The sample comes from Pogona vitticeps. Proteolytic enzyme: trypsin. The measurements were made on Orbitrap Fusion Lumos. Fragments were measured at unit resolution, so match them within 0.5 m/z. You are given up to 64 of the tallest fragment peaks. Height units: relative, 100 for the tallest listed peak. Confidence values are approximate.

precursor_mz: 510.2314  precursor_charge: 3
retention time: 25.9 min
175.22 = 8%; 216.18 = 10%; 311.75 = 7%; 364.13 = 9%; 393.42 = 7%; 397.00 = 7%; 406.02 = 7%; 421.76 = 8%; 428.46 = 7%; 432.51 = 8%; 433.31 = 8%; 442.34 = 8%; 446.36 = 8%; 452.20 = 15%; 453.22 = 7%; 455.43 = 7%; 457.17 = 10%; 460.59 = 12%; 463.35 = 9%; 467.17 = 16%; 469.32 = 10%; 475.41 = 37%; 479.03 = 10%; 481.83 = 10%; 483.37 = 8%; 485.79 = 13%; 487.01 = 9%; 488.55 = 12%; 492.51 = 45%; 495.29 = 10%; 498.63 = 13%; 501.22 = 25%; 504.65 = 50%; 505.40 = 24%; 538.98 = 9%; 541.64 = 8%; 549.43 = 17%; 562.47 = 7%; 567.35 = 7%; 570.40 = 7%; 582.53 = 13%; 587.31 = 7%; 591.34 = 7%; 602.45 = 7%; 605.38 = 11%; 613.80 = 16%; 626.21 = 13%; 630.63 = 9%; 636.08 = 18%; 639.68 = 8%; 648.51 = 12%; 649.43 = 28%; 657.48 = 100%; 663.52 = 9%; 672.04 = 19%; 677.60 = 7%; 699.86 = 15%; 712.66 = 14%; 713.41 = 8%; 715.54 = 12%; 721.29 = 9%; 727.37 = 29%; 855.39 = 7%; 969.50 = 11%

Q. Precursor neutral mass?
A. It comes to 1527.672 Da, via (m/z − 1.00728) × 3.

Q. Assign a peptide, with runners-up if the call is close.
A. SQSEKNKC(+57.02)DNYR [near certain]

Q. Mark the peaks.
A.
| m/z | ion |
|---|---|
| 175.22 | y1 |
| 216.18 | b2 |
| 364.13 | y5^2 |
| 428.46 | y6^2 |
| 452.20 | y3 |
| 475.41 | y11-H2O^3 |
| 481.83 | b8^2 |
| 504.65 | p-H2O^3 |
| 549.43 | y8^2 |
| 567.35 | y4 |
| 587.31 | b10-H2O^2 |
| 613.80 | y9^2 |
| 657.48 | y10^2 |
| 721.29 | y11^2 |
| 727.37 | y5 |
| 855.39 | y6 |
| 969.50 | y7 |